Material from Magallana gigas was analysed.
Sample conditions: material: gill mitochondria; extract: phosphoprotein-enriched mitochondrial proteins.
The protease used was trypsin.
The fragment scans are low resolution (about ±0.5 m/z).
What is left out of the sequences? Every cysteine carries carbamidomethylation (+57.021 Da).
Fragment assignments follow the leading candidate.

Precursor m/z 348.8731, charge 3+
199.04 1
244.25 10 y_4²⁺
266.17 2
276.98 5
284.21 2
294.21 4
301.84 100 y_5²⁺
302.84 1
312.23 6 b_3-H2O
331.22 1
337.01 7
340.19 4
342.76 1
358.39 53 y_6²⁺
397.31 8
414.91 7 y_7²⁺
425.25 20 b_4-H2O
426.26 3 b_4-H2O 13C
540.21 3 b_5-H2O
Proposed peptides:
1) ESILDALKR (confident)
Mods: none | Formula: C45H81N13O15 | Explained intensity: 84% | Backbone bonds with an ion: 4 of 8 | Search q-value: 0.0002 | Measured neutral mass: 1043.597 Da | Order not shown by the fragments: E1-S2, A6-R9